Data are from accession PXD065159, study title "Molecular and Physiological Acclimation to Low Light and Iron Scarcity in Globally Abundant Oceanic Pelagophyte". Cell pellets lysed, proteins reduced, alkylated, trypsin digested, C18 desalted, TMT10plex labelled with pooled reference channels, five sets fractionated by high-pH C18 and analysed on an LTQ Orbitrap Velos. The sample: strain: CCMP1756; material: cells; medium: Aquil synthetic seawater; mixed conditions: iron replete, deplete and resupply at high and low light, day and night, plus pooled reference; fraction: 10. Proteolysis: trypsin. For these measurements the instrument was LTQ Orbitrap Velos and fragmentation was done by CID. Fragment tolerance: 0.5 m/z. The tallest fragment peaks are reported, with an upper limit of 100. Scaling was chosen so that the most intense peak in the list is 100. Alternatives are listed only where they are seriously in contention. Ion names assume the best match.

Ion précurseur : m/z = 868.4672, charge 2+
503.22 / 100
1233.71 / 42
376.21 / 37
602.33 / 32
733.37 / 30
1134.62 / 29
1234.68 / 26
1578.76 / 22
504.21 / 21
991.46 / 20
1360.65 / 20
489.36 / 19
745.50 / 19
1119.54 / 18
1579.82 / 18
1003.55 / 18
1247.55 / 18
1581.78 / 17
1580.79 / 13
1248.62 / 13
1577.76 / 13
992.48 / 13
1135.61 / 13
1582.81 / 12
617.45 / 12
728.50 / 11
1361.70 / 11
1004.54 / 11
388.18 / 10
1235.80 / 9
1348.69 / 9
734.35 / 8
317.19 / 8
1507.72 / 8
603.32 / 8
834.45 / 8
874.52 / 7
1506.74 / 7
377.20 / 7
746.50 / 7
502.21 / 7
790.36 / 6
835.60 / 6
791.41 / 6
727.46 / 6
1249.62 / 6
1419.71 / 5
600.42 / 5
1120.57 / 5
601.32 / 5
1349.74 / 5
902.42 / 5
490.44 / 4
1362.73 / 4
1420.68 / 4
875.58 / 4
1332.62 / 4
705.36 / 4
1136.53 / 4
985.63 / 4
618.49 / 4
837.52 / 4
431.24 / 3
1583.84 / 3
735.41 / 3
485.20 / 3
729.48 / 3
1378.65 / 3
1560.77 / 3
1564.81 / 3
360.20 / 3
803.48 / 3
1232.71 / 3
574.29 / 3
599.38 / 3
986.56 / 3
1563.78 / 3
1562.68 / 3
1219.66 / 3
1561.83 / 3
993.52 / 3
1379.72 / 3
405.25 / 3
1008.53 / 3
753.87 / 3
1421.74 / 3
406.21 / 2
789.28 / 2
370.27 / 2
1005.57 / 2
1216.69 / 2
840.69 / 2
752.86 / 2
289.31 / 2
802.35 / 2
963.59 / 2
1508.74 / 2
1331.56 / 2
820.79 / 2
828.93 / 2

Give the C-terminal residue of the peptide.
Lysine (K).

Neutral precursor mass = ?
1734.920 Da. Working: subtract the proton mass 1.00728 from the m/z, then multiply by 2.

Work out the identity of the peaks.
{"y1 +K[TMT6plex]": 376.21, "y2 +I": 489.36, "y3 +Q": 617.45, "y4 +Q": 745.50, "y5 +E": 874.52, "y6 +E": 1003.55, "y7 +M": 1134.62, "y8 +V": 1233.71, "y9 +D": 1348.69, "y10 +A": 1419.71, "b1 +[TMT6plex]-S": 317.19, "b2 +A": 388.18, "b3 +D": 503.22, "b4 +V": 602.33, "b5 +M": 733.37, "b7 +EE": 991.46, "b8 +Q": 1119.54, "b9 +Q": 1247.55, "b10 +I": 1360.65, "y3-H2O": 599.38, "y3-NH3": 600.42, "y4-H2O": 727.46, "y4-NH3": 728.50, "y6-H2O": 985.63, "y8-NH3": 1216.69, "b2-H2O": 370.27, "b3-H2O": 485.20, "a1": 289.31, "a2": 360.20, "a4": 574.29, "a5": 705.36, "a6": 834.45, "a10": 1332.62, "y1 iso1": 377.20, "y2 iso1": 490.44, "b3 iso1": 504.21, "b4 iso1": 603.32, "y3 iso1": 618.49, "y4-NH3 iso1": 729.48, "b5 iso1": 734.35, "y4 iso1": 746.50, "y5 iso1": 875.58, "b7 iso1": 992.48, "y6 iso1": 1004.54, "b8 iso1": 1120.57, "y7 iso1": 1135.61, "y8 iso1": 1234.68, "b9 iso1": 1248.62, "y9 iso1": 1349.74, "b10 iso1": 1361.70, "y10 iso1": 1420.68}

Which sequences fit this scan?
[TMT6plex]-SADVMEEQQIK[TMT6plex] - 99%

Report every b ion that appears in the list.
b1, b2, b3, b4, b5, b7, b8, b9 and b10.

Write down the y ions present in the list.
y1, y2, y3, y4, y5, y6, y7, y8, y9 and y10.